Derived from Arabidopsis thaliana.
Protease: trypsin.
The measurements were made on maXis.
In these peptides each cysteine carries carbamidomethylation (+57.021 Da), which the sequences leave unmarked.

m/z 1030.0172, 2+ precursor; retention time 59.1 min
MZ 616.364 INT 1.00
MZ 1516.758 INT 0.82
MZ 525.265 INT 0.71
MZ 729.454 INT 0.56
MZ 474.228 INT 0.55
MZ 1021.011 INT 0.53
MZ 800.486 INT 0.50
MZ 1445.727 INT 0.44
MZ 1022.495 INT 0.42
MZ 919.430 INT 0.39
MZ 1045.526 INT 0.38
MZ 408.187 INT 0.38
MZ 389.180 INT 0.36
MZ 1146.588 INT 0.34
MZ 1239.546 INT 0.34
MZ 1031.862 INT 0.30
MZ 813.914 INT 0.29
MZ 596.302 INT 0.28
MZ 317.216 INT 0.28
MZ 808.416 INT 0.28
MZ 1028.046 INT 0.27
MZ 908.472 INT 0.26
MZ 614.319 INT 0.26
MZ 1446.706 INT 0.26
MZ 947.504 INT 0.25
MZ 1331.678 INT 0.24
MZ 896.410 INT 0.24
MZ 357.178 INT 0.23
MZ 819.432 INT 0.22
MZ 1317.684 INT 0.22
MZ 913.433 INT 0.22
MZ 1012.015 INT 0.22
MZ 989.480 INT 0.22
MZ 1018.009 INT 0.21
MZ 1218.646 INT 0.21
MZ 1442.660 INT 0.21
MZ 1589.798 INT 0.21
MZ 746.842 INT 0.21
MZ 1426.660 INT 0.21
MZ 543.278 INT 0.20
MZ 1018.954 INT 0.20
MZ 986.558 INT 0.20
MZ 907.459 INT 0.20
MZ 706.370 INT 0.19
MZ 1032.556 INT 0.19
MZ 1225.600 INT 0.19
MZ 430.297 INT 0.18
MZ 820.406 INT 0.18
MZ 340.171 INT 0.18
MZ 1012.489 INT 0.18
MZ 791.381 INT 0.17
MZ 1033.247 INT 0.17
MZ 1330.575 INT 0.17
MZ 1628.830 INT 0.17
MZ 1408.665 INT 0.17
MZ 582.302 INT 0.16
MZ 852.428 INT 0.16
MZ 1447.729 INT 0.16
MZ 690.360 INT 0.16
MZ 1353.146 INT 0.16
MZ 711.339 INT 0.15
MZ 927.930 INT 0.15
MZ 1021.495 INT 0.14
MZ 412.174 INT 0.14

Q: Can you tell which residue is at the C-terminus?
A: Lysine, K.

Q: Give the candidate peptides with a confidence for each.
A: ENLSVANNACWAIGELAVK
ID confidence: 99%

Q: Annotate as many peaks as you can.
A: 317.22 (y3), 430.30 (y4), 616.36 (y6), 729.45 (y7), 800.49 (y8), 986.56 (y9), 1146.59 (y10), 1331.68 (y12), 1445.73 (y13), 1516.76 (y14), 808.42 (y15++), 908.47 (y17++), 357.18 (b3), 543.28 (b5), 614.32 (b6), 913.43 (b9), 1330.58 (b12), 525.27 (b5-H2O), 596.30 (b6-H2O), 711.34 (b7-NH3), 896.41 (b9-NH3), 1426.66 (b13-NH3), 1021.01 (precursor-H2O++), 1021.50 (precursor-NH3++)

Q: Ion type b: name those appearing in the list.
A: b3, b5, b6, b9 and b12.

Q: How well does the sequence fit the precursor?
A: m/z (calc) = 1030.0175; error = -0.3 ppm.